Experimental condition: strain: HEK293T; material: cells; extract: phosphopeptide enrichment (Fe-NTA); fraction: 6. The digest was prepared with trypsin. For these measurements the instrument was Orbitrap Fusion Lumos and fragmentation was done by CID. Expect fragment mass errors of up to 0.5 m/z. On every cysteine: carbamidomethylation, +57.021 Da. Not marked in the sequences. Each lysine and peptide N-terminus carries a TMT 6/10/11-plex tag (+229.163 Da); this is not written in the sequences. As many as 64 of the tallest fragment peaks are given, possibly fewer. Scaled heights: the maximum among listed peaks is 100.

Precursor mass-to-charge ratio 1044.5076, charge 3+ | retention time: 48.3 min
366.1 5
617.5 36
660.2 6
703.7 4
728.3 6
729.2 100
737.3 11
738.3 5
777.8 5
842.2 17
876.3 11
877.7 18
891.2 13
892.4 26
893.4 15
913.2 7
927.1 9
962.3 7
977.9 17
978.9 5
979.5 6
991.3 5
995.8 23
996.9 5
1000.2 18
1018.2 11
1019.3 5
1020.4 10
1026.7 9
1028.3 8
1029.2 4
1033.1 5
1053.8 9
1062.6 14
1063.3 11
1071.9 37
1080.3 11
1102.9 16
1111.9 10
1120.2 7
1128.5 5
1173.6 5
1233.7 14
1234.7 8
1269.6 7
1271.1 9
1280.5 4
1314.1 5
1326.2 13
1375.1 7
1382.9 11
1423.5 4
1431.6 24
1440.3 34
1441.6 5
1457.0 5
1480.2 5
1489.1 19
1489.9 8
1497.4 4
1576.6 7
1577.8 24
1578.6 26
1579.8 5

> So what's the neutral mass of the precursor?
It is 3130.501 Da, since (m/z − 1.00728) × 3 gives that value.

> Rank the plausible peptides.
1. STLESEKPGS(+79.97)PEAAETSPPSNIIDH (firm, 99%)

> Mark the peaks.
{"729.2": "b10-H3PO4(2+)", "1071.9": "b17-H3PO4(2+)", "617.5": "b7(2+)", "1578.6": "y15+i", "892.4": "y8", "1577.8": "y15", "1431.6": "b23(2+)", "1489.1": "b24(2+)", "877.7": "b13-H3PO4(2+)", "842.2": "b12-H3PO4(2+)", "977.9": "b15-H3PO4(2+)", "893.4": "y8+i", "1062.6": "y10-H2O", "1233.7": "b7", "891.2": "b12(2+)", "876.3": "b6", "1080.3": "y10", "1063.3": "y10-NH3", "1111.9": "b17-NH3(2+) or b17-H2O(2+)", "1026.7": "b15(2+)", "1028.3": "b16-H3PO4(2+)", "1234.7": "b7+i", "1269.6": "b21-H3PO4(2+)", "913.2": "b14-H3PO4(2+)", "660.2": "b4", "979.5": "y9", "1128.5": "y19(2+)", "366.1": "y3-H2O", "1280.5": "y12"}